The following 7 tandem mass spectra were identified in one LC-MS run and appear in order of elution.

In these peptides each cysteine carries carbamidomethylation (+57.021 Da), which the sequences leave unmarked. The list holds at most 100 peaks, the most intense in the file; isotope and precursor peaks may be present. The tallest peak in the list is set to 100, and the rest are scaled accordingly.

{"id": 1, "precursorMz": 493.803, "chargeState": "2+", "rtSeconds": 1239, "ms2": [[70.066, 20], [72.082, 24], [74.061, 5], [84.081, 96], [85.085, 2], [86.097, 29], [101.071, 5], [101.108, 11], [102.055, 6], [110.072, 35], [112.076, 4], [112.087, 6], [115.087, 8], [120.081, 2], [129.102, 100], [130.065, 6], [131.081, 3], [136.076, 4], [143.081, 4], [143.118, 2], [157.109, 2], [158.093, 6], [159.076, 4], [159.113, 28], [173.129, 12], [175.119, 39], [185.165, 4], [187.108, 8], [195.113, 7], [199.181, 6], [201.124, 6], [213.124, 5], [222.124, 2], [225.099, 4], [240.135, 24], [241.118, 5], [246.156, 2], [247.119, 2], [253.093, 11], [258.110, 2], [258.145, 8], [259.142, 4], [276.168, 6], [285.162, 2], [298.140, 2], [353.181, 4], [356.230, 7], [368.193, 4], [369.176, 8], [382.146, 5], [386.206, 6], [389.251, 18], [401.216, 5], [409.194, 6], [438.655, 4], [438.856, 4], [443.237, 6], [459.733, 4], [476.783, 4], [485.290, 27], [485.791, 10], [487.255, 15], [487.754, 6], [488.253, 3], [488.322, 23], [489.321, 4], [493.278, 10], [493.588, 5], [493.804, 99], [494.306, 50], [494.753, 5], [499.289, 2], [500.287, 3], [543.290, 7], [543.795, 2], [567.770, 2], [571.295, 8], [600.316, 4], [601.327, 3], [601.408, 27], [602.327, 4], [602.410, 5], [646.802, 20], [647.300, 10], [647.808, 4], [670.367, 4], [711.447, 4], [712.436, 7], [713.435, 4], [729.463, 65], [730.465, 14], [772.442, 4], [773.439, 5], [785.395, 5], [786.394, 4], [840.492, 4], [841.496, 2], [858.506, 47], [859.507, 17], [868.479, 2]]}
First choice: KEQLVLTR
Confidence in the match: confident
Assignments:
- prec^2+, 493.804
- immonium K-NH3, 84.081
- y6, 729.463
- prec^2+ iso1, 494.306
- y7, 858.506
- y1, 175.119
- immonium L/I, 86.097
- prec-NH3^2+, 485.290
- y5, 601.408
- immonium V, 72.082
- b2-H2O, 240.135
- y4, 488.322
- y3, 389.251
- y7 iso1, 859.507
- y6 iso1, 730.465
- a1, 101.108
- prec-NH3^2+ iso1, 485.791
- b3-NH3, 369.176
- b2, 258.145
- b6^2+, 356.230
- y6-NH3, 712.436
- y1-NH3, 158.093
- immonium E, 102.055
- immonium R-NH3, 112.087
- y2, 276.168
- b3, 386.206
- immonium Q, 101.071
- immonium T, 74.061
- b2-NH3, 241.118
- y5 iso1, 602.410
- y4 iso1, 489.321
- y2-NH3, 259.142
- y7-H2O, 840.492
- y6-NH3 iso1, 713.435
- b3-H2O, 368.193
- b6, 711.447
- y1-H2O, 157.109
- b4, 499.289
- internal EQ, 258.110
- y7-H2O iso1, 841.496
- immonium K-NH3 iso1, 85.085

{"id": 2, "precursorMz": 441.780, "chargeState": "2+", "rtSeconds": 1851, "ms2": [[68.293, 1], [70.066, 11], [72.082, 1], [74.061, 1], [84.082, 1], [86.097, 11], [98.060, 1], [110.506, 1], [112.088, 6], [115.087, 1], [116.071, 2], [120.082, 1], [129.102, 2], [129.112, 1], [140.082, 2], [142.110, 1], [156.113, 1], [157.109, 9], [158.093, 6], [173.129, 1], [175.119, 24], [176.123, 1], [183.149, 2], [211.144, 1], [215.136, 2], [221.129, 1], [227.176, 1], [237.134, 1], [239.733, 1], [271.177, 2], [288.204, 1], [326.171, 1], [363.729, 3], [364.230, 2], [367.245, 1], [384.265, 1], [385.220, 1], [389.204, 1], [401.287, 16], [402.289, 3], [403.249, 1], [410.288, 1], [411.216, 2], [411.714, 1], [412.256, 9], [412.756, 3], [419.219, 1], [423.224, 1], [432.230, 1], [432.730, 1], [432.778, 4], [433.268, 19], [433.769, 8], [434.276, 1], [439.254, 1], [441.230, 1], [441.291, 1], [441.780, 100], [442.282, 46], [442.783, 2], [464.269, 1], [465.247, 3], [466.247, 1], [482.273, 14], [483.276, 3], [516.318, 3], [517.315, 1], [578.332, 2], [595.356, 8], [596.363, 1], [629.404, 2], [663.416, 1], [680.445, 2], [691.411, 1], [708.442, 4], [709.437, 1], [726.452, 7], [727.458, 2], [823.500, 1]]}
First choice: RPIDLLR
Confidence in the match: confident
Assignments:
- prec^2+, 441.780
- prec^2+ iso1, 442.282
- y1, 175.119
- prec-NH3^2+, 433.268
- y3, 401.287
- b4, 482.273
- immonium L/I, 86.097
- immonium P, 70.066
- y1-H2O, 157.109
- b5, 595.356
- prec-NH3^2+ iso1, 433.769
- y6, 726.452
- immonium R-NH3, 112.088
- y1-NH3, 158.093
- prec-H2O^2+, 432.778
- b6, 708.442
- y6^2+, 363.729
- b4-NH3, 465.247
- b4 iso1, 483.276
- y4, 516.318
- y3 iso1, 402.289
- prec^2+ iso2, 442.783
- internal PI-CO, 183.149
- y6 iso1, 727.458
- y5, 629.404
- a6, 680.445
- b5-NH3, 578.332
- y6^2+ iso1, 364.230
- y2-NH3, 271.177
- b5 iso1, 596.363
- b2-NH3, 237.134
- y1 iso1, 176.123
- y2, 288.204
- b6-NH3, 691.411
- y3-NH3, 384.265
- b3, 367.245
- b4-H2O, 464.269
- internal LL, 227.176
- b4-NH3 iso1, 466.247
- internal PID, 326.171
- internal PIDL, 439.254
- internal PI, 211.144
- a1, 129.112

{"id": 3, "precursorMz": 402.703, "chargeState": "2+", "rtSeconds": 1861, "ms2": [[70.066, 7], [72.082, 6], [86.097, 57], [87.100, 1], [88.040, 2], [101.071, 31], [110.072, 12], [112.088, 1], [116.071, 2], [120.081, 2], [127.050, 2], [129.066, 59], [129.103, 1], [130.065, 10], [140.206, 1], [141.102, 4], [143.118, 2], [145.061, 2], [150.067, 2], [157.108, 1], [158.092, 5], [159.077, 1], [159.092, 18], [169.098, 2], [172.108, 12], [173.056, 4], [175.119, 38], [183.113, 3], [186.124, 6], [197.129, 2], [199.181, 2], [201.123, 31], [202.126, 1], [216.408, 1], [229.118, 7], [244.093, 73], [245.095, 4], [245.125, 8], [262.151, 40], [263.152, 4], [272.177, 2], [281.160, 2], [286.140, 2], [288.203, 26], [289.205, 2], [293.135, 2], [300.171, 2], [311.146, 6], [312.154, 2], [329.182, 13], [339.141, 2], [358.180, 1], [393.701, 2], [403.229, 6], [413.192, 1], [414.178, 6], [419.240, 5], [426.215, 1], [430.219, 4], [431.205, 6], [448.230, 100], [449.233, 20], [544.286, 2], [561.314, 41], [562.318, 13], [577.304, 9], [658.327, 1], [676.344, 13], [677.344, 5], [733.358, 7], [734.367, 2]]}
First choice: AGDLWSR
Confidence in the match: confident
Assignments:
- y3, 448.230
- b3, 244.093
- b2, 129.066
- immonium L/I, 86.097
- y4, 561.314
- y2, 262.151
- y1, 175.119
- a2, 101.071
- internal DL-CO, 201.123
- y3 iso1, 449.233
- immonium W, 159.092
- y5, 676.344
- y4 iso1, 562.318
- y2-NH3, 245.125
- y6, 733.358
- internal DL, 229.118
- y3-NH3, 431.205
- y5 iso1, 677.344
- y1-NH3, 158.092
- y2 iso1, 263.152
- y3-H2O, 430.219
- internal GD, 173.056
- b3 iso1, 245.095
- y4^2+, 281.160
- y6 iso1, 734.367
- internal GD-CO, 145.061
- internal LW, 300.171
- internal GDL, 286.140
- prec-H2O^2+, 393.701
- y4-NH3, 544.286
- immonium D, 88.040
- internal LW-CO, 272.177
- y6-H2O^2+, 358.180
- immonium R-NH3, 112.088
- internal DL-CO iso1, 202.126
- y5-H2O, 658.327
- y1-H2O, 157.108
- immonium L/I iso1, 87.100

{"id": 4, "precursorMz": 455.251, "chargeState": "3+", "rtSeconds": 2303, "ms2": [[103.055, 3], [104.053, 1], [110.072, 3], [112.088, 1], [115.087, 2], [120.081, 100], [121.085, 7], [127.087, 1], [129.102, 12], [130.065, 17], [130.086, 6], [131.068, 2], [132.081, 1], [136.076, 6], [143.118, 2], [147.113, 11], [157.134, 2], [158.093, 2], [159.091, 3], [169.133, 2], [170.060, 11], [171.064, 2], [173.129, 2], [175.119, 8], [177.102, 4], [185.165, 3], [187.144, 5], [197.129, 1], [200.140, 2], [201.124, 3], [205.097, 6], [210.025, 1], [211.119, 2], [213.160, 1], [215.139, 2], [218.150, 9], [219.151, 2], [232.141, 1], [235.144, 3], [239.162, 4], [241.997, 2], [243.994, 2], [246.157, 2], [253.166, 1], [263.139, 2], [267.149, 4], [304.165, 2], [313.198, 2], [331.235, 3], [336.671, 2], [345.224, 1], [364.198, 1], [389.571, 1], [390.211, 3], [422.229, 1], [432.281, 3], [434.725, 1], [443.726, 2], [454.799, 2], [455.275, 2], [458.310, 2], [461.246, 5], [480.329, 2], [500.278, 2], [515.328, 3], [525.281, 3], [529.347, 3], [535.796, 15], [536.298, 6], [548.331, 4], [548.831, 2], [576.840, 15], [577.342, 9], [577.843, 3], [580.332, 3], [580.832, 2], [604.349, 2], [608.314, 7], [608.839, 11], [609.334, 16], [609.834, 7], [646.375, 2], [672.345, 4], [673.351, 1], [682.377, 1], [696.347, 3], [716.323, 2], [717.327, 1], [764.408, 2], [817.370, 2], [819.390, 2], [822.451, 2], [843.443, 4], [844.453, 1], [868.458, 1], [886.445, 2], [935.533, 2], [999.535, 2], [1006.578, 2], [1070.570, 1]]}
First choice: FGVRPDM[Oxidation]ITLAK
Confidence in the match: confident
Assignments:
- immonium F, 120.081
- y11-CH4SO^2+, 576.840
- y1-H2O, 129.102
- y11^2+, 608.839
- y1, 147.113
- y11-CH4SO^2+ iso1, 577.342
- y2, 218.150
- immonium F iso1, 121.085
- y1-NH3, 130.086
- b2, 205.097
- internal IT-CO, 187.144
- y10-CH4SO^2+, 548.331
- a2, 177.102
- b6, 672.345
- y4, 432.281
- y11-CH4SO^2+ iso2, 577.843
- y3, 331.235
- y10^2+, 580.332
- y2-NH3, 201.124
- b7, 819.390
- internal IT, 215.139
- y2-H2O, 200.140
- b3, 304.165
- y10-CH4SO^2+ iso1, 548.831
- b6^2+, 336.671
- y2 iso1, 219.151
- internal GVR, 313.198
- y10^2+ iso1, 580.832
- immonium R-NH3, 112.088
- internal IT-H2O, 197.129
- b6 iso1, 673.351
- prec^2+, 682.377
- immonium M, 104.053

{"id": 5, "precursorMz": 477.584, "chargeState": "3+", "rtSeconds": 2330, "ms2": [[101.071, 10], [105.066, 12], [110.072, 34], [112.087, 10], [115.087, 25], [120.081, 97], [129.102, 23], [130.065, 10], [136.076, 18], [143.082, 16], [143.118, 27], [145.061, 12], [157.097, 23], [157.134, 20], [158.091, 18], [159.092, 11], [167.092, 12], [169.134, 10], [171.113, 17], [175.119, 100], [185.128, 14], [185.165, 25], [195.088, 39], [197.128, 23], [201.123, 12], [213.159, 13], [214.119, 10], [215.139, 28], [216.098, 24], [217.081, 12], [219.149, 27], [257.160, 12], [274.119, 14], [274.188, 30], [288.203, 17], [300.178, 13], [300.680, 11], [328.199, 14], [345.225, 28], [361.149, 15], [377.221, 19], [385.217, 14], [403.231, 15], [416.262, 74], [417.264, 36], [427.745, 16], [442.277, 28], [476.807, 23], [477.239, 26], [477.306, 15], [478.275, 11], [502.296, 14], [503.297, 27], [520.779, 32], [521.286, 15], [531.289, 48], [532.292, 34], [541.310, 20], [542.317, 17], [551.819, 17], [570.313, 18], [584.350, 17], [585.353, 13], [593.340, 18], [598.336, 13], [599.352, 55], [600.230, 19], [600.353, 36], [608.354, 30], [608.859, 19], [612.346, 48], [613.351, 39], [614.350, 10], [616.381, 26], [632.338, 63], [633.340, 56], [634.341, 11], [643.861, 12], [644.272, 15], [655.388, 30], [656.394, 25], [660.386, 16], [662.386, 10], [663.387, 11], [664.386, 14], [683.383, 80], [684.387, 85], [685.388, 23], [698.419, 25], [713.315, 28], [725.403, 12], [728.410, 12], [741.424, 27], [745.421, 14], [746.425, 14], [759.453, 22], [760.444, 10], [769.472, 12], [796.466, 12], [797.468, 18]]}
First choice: GSFVADTHLLNTR
Confidence in the match: confident
Assignments:
- y1, 175.119
- immonium F, 120.081
- y5-NH3, 599.352
- y5-NH3 iso1, 600.353
- immonium H, 110.072
- y9^2+, 520.779
- y4, 503.297
- y5, 616.381
- y6^2+, 377.221
- y10^2+, 570.313
- y1-NH3, 158.091
- y7^2+, 427.745
- b3-H2O, 274.119
- y5-NH3^2+, 300.178
- b2, 145.061
- internal HLLN, 478.275
- immonium R-NH3, 112.087
Probable second peptide in the scan: AREIAAALTDAGLR (3+, m/z 476.60): y2 288.203, y3 345.225, y4 416.262, y5 531.289, b5 541.310, b6 612.346, y6 632.338, b7 683.383, y7 745.421, b8 796.466

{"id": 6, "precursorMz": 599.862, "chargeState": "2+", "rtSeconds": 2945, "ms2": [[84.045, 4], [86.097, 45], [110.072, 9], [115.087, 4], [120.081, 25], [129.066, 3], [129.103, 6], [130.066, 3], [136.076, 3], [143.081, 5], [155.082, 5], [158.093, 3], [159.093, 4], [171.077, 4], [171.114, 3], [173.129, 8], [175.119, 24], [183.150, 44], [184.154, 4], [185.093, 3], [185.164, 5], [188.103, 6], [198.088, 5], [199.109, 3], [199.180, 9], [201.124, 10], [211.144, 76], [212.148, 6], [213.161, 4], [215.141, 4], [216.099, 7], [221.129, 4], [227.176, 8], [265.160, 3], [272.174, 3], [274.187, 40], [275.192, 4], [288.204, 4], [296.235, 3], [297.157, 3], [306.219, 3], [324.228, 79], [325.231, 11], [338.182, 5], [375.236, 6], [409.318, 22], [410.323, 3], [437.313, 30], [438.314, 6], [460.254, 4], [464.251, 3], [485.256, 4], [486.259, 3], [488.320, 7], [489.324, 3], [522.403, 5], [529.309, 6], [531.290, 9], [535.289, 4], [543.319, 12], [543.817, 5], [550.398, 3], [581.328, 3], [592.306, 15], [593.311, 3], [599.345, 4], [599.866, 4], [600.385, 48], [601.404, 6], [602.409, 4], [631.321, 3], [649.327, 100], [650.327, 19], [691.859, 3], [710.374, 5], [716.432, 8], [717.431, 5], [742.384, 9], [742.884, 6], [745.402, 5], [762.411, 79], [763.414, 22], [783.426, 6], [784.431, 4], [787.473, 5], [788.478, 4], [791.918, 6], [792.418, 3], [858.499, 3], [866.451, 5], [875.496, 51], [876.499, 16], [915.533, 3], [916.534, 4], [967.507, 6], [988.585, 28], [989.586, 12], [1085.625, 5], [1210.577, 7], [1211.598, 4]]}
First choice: LPLLIGGATTSR
Confidence in the match: confident
Assignments:
- y7, 649.327
- y8, 762.411
- b3, 324.228
- b2, 211.144
- y9, 875.496
- immonium L/I, 86.097
- a2, 183.150
- b4, 437.313
- y10, 988.585
- y1, 175.119
- y8 iso1, 763.414
- a4, 409.318
- y7 iso1, 650.327
- y9 iso1, 876.499
- y6, 592.306
- y11^2+, 543.319
- y10 iso1, 989.586
- b3 iso1, 325.231
- internal LL-CO, 199.180
- internal LL, 227.176
- b2 iso1, 212.148
- b4 iso1, 438.314
- y11^2+ iso1, 543.817
- a5, 522.403
- y11, 1085.625
- y5, 535.289
- prec^2+, 599.866
- a2 iso1, 184.154
- a4 iso1, 410.323
- y4, 464.251
- internal IG, 171.114
- b5, 550.398
- y1-NH3, 158.093
- y6 iso1, 593.311
- internal GA, 129.066
- y7-H2O, 631.321
- a3, 296.235
- b3-H2O, 306.219

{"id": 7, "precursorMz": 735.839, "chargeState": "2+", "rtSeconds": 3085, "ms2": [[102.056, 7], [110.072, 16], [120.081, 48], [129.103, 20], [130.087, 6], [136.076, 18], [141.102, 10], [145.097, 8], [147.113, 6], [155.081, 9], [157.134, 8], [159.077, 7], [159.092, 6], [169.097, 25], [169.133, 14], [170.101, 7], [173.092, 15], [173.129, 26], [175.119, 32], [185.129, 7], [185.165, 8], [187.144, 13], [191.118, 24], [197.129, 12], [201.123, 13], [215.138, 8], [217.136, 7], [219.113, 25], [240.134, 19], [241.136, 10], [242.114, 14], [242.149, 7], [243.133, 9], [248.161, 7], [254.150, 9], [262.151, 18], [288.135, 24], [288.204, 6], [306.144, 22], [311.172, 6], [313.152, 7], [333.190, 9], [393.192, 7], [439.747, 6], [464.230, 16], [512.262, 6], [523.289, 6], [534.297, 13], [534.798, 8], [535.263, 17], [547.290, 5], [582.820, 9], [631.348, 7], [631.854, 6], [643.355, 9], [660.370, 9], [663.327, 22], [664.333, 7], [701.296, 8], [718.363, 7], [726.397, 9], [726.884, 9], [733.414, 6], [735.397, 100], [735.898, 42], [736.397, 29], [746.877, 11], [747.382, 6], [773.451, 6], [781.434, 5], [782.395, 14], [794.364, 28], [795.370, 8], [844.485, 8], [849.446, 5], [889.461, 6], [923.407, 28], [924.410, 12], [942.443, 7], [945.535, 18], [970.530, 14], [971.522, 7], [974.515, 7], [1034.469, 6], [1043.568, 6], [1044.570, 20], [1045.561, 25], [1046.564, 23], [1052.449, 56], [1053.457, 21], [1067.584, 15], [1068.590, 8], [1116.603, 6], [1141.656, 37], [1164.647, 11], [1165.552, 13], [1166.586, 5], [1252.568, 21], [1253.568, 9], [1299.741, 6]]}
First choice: FASIEEMQAAMSR
Confidence in the match: confident
Assignments:
- y9, 1052.449
- immonium F, 120.081
- y1, 175.119
- y8, 923.407
- y7, 794.364
- b2, 219.113
- b3-H2O, 288.135
- a2, 191.118
- b3, 306.144
- y6, 663.327
- y9 iso1, 1053.457
- y11, 1252.568
- y2, 262.151
- y5, 535.263
- y4, 464.230
- y8 iso1, 924.410
- y11 iso1, 1253.568
- y7 iso1, 795.370
- y3, 393.192
- immonium E, 102.056
- y6 iso1, 664.333
Probable second peptide in the scan: TASAPVTAILAVDSR (2+, m/z 736.41): b2 173.092, y6 660.370, y7 773.451, y8 844.485, y9 945.535, y11 1141.656

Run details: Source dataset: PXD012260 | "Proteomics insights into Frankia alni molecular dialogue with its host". The sample originates from Frankia alni ACN14a. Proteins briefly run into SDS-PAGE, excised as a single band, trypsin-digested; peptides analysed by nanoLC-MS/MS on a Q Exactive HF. Experimental condition: strain: ACN14a. Proteolysis was carried out with trypsin.